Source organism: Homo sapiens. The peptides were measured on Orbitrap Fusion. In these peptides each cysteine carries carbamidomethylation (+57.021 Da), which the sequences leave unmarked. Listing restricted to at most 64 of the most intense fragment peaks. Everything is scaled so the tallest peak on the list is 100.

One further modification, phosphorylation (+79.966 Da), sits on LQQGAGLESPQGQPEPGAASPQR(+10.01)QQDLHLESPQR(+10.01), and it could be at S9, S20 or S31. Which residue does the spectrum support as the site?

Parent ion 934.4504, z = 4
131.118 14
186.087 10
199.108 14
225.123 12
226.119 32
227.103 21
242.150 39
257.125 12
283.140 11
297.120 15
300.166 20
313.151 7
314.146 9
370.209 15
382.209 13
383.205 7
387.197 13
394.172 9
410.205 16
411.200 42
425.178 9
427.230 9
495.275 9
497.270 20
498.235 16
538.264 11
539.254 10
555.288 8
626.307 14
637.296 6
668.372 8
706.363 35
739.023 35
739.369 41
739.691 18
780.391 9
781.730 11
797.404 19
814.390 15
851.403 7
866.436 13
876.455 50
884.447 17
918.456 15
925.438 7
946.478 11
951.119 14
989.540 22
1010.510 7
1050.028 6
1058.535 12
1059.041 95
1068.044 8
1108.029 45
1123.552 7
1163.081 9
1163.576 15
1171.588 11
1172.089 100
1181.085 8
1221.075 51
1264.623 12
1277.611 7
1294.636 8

Assigned site S20: LQQGAGLESPQGQPEPGAAS(+79.97)PQR(+10.01)QQDLHLESPQR(+10.01). With the modification on S20 there is a fit to y19^3+ at 739.023, y19^2+ at 1108.029 and y21^2+ at 1221.075; with it on S9 there is not. Ion(s) y4 at 497.270, y7 at 876.455 and y8 at 989.540: match for S20, no match for S31.

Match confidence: very high
Ion assignments:
y4	497.27
y5	626.31
y7	876.46
y8	989.54
y8^2+	495.28
y19^2+	1108.03
y19^3+	739.02
y21^2+	1221.08
y21^3+	814.39
y25^3+	951.12
b2	242.15
b3	370.21
b4	427.23
b6	555.29
b7	668.37
b9	884.45
b13	1294.64
y16-H3PO4^2+	946.48
y18-H3PO4^2+	1010.51
y19-H3PO4^2+	1059.04
y20-H3PO4^2+	1123.55
y21-H3PO4^2+	1172.09
y23-H3PO4^2+	1264.62
b2-NH3	225.12
b4-NH3	410.21
b6-NH3	538.26
b8-NH3	780.39
b9-H2O	866.44
b13-NH3	1277.61
int QG	186.09
int PE-CO	199.11
int PQ	226.12
int PE	227.10
int QQ	257.13
int PQG	283.14
int SPQ	313.15
int QQG	314.15
int PQGQ	411.20
int PQGQPE	637.30
y19^3+ isotope	739.37